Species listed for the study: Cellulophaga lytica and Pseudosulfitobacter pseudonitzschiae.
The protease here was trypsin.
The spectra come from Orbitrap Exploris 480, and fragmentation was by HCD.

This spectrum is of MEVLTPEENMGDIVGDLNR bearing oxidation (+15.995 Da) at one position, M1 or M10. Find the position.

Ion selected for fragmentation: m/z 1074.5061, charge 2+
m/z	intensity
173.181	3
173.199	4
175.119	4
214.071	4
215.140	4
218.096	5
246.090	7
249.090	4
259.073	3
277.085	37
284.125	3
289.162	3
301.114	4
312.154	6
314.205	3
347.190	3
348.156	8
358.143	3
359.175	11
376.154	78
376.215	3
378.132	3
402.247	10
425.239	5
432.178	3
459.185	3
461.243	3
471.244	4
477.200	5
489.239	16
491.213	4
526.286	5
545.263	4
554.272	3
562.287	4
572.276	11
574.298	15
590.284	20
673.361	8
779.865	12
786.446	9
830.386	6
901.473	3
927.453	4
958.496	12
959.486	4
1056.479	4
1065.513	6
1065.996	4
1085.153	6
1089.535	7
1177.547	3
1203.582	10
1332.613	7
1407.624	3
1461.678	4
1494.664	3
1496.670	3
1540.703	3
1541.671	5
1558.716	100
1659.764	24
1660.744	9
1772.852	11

The modified site is M1, giving M[+15.9949]EVLTPEENMGDIVGDLNR. M1, not M10, is consistent with b2 at 277.085, b3 at 376.154 and y14 at 1558.716.

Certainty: confident, 99%
Annotation:
m/z 175.12: y1
m/z 215.14: internal LT
m/z 218.10: internal NM-CO
m/z 246.09: internal NM
m/z 249.09: a2
m/z 259.07: b2-H2O
m/z 277.09: b2
m/z 289.16: y2
m/z 312.15: b3-CH4SO
m/z 314.21: internal VLT
m/z 348.16: a3
m/z 358.14: b3-H2O
m/z 376.15: b3
m/z 402.25: y3
m/z 425.24: b4-CH4SO
m/z 461.24: a4
m/z 489.24: b4
m/z 526.29: b5-CH4SO
m/z 562.29: a5
m/z 572.28: b5-H2O
m/z 574.30: y5
m/z 590.28: b5
m/z 673.36: y6
m/z 779.87: y14 2+
m/z 786.45: y7
m/z 830.39: y15 2+
m/z 901.47: y8
m/z 927.45: y17-H2O 2+
m/z 958.50: y9
m/z 1066.00: parent-NH3 2+
m/z 1089.54: y10
m/z 1203.58: y11
m/z 1332.61: y12
m/z 1540.70: y14-H2O
m/z 1558.72: y14
m/z 1659.76: y15
m/z 1772.85: y16